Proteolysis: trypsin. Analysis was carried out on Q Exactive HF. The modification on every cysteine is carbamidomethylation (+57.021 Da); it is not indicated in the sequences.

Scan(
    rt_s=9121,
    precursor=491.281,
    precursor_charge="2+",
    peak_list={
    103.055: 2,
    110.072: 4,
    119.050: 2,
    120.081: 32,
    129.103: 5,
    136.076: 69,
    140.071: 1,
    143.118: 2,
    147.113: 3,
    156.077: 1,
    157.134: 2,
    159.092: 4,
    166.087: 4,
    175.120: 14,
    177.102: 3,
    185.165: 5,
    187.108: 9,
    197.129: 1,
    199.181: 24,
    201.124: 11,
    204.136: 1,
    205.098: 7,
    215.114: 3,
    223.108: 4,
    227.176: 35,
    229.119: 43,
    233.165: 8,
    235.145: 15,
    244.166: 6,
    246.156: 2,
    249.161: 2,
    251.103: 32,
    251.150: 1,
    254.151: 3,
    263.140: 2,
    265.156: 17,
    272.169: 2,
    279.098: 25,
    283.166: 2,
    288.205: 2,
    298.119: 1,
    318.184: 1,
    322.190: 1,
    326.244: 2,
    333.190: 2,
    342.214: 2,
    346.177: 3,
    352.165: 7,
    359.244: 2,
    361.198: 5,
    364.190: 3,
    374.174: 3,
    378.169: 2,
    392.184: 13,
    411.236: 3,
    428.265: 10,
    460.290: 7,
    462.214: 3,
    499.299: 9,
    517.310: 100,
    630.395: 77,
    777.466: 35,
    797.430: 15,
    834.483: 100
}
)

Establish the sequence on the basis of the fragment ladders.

The neutral mass of the precursor (m/z 491.281, 2+) is 980.547 Da.

y-ion ladder, read starting at the C-terminus, from H2O plus a proton (19.018):
y1 175.120: +156.102 = R
y2 246.156: +71.036 = A
y3 359.244: +113.088 = L/I
y4 460.290: +101.046 = T
y5 517.310: +57.020 = G
y6 630.395: +113.085 = L/I
y7 777.466: +147.071 = F
y8 834.483: +57.017 = G
From the last y ion to the intact peptide (MH+): 147.07 = F

The b-ion series, read from the N-terminus, with a start of 1.007 (one proton):
b2 205.098: +204.091 = tentatively F + G, order unknown
b3 352.165: +147.067 = F

Match = FGFLGTIAR, mass (calc.) = 980.544 Da. The mass differences alone cannot distinguish L from I.

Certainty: 0.99
Interpreted peaks: 120.08 -> immonium F, 175.12 -> y1, 177.10 -> a2, 205.10 -> b2, 246.16 -> y2, 318.18 -> internal GFL, 342.21 -> y3-NH3, 352.17 -> b3, 359.24 -> y3, 460.29 -> y4, 499.30 -> y5-H2O, 517.31 -> y5, 630.40 -> y6, 777.47 -> y7, 834.48 -> y8